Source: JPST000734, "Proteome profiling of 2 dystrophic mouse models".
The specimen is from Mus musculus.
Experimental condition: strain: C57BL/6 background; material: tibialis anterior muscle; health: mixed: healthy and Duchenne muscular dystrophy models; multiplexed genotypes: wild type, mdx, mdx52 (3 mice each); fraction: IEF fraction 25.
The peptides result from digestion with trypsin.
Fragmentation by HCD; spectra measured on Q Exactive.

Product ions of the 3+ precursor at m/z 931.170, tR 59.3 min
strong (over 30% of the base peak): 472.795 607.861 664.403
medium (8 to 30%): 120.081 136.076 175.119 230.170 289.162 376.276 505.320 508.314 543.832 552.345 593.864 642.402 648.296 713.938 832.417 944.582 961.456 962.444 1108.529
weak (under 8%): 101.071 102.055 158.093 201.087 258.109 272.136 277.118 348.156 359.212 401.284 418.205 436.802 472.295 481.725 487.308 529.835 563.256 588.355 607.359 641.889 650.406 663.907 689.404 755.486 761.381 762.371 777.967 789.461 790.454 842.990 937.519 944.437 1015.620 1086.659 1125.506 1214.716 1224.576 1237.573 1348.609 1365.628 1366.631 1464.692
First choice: [+229.1629]-EK[+229.1629]LDAAQLVQEFEALTEENR [very high]
Monoisotopic mass: 2790.4805 Da
Backbone bonds with an ion: 16 of 19
Source protein: MAP3K7 C-terminal-like protein (Map3k7cl, P58500)
Position in protein: 96-115
Precursor neutral mass: 2790.488 Da
Order not fixed by the main ion series: K2-D4, T16-E17
Ions assigned:
175.119  y1
289.162  y2
418.205  y3
648.296  y5
761.381  y6
832.417  y7
961.456  y8
1108.529  y9
1237.573  y10
1365.628  y11
1464.692  y12
359.212  b1
944.582  b4
472.795  b4++
1015.620  b5
508.314  b5++
1086.659  b6
543.832  b6++
1214.716  b7
607.861  b7++
664.403  b8++
713.938  b9++
777.967  b10++
158.093  y1-NH3
272.136  y2-NH3
944.437  y8-NH3
1348.609  y11-NH3
201.087  int(EA)
258.109  int(QE)
277.118  int(EF)
348.156  int(FEA)
101.071  imm Q
102.055  imm E
120.081  imm F
230.170  cleaved tag
1366.631  y11 isotope